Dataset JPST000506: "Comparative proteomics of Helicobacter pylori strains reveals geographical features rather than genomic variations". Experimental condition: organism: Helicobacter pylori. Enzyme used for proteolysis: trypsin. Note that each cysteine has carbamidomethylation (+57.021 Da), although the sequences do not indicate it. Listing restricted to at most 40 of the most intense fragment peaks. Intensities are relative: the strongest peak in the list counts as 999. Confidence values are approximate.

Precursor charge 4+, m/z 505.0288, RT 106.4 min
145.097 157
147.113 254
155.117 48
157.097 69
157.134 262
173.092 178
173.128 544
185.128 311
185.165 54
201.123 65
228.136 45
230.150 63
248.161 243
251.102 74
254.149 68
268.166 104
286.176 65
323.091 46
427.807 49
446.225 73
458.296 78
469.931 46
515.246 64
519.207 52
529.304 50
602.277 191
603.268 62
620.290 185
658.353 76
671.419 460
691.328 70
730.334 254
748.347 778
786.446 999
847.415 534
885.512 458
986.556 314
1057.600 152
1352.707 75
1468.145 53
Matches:
- KTTDSSAGVLATVDGRPITK	very strong, 99%
Formula: C85H149N25O31
Monoisotopic mass: 2016.0851 Da
Share of listed intensity explained: 92%
Backbone bonds with an ion: 14 of 19
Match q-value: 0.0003
Source protein: Putative peptidyl-prolyl cis-trans isomerase HP_0175 (HP_0175, P56112)
Protein's organism: Helicobacter pylori
Order taken from the database: K1-T2, T3-D4, G15-R16, P17-I18
Ion assignments:
145.097 157 int. AT-CO
147.113 254 y1
155.117 48 ?
157.097 69 b3-H2O++
157.134 262 int. LA-CO
173.092 178 int. AT
173.128 544 int. TV-CO
185.128 311 int. LA
185.165 54 ?
201.123 65 int. TV
228.136 45 int. AGV
230.150 63 b2
248.161 243 y2
251.102 74 ?
254.149 68 ?
268.166 104 int. LAT-H2O
286.176 65 int. LAT
323.091 46 ?
427.807 49 ?
446.225 73 b4
458.296 78 y4
469.931 46 ?
515.246 64 b5-H2O
519.207 52 ?
529.304 50 y10++
602.277 191 b6-H2O
603.268 62 b6-NH3
620.290 185 b6
658.353 76 ?
671.419 460 y6
691.328 70 b7
730.334 254 b8-H2O
748.347 778 b8
786.446 999 y7
847.415 534 b9
885.512 458 y8
986.556 314 y9
1057.600 152 y10
1352.707 75 ?
1468.145 53 ?